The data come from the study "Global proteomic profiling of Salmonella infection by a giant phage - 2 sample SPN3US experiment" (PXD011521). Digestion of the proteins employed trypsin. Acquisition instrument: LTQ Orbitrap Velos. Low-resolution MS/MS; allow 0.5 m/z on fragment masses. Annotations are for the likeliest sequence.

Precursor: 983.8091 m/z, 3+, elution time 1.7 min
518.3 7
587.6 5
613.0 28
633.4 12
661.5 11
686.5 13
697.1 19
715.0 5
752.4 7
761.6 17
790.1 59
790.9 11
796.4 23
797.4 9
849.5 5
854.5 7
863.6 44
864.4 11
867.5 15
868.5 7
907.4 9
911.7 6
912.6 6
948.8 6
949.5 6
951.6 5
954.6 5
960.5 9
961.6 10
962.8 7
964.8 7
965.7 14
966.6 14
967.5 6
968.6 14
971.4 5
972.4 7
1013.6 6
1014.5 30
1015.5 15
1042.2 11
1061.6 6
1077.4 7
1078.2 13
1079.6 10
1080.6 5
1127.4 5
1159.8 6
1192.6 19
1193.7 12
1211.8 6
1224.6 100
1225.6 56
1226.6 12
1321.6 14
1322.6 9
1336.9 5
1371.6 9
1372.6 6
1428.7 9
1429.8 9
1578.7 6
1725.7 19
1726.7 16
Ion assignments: 1224.6 = y12, 790.1 = b15²⁺, 1225.6 = y12 iso1, 863.6 = b16²⁺, 1014.5 = y10, 613.0 = y12²⁺, 796.4 = y8, 1192.6 = b11, 1725.7 = b16, 761.6 = b14²⁺, 1726.7 = b16 iso1, 1015.5 = y10 iso1, 867.5 = y9, 1321.6 = b12, 968.6 = b18²⁺, 686.5 = y13²⁺, 633.4 = y7, 1193.7 = b11 iso1, 661.5 = b12²⁺, 1042.2 = b19²⁺, 1079.6 = b10, 1428.7 = y14, 797.4 = y8 iso1, 907.4 = b8, 960.5 = b9-H2O, 1322.6 = b12 iso1, 1371.6 = y13, 1429.8 = y14 iso1, 868.5 = y9 iso1, 518.3 = y6, 752.4 = b14-H2O²⁺, 854.5 = b16-H2O²⁺, 1578.7 = b15, 1372.6 = y13 iso1, 1061.6 = b10-H2O, 715.0 = y14²⁺, 1127.4 = y11, 1080.6 = b10 iso1
Best candidate: YPAVM[Oxidation]ESIATLEAEGFPIFAYDGSLGGK
ID confidence: strong, 85%
Lower-ranked matches: YPAVMESISTLEAEGFPIFAYDGSLGGK - very weak, 15%
More than one sequence is compatible with the scan.
PTMs: oxidation on M5
Calculated mass: 2948.4154 Da
Cleavages seen: 13 of 27
Precursor neutral mass: 2948.405 Da
Order not shown by the fragments: Y1-I8, A9-T10, A13-E14, G23-K28